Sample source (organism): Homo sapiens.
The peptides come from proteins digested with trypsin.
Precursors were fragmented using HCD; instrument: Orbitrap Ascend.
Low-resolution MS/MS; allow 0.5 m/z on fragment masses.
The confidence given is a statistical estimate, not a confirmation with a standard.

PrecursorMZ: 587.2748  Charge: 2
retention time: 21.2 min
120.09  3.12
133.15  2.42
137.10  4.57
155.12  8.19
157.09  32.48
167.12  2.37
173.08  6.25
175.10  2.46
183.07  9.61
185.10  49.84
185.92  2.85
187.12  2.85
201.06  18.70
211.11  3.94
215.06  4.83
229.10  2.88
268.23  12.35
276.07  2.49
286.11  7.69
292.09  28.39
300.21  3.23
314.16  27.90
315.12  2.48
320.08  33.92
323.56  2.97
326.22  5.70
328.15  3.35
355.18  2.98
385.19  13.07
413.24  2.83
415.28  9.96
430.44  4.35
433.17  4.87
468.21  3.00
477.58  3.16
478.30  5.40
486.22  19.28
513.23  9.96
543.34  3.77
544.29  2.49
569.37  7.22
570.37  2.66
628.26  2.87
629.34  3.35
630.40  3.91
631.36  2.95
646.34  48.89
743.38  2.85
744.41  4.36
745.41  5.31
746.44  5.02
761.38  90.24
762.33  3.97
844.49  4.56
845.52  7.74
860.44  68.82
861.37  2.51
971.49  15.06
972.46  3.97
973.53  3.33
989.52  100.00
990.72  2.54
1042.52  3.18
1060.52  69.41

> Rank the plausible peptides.
1) IAEVDC(cam)TAER(+10) (0.99)

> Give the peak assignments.
385.19 is y3; 486.22 is y4; 646.34 is y5; 761.38 is y6; 860.44 is y7; 989.52 is y8; 1060.52 is y9; 413.24 is b4; 468.21 is y4-H2O; 628.26 is y5-H2O; 629.34 is y5-NH3; 743.38 is y6-H2O; 744.41 is y6-NH3; 1042.52 is y9-H2O; 157.09 is a2; 185.10 is y1 or b2; 314.16 is y2 or b3; 971.49 is b9-H2O or y8-H2O; 762.33 is y6 13C; 861.37 is y7 13C; 990.72 is y8 13C

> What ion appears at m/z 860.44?
The annotation at m/z 860.44 is y7, which stands for the last 7 residues (VDCTAER), charge 1+.

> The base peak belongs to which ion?
The m/z 989.52 peak is y8, meaning the last 8 residues (EVDCTAER), charge 1+.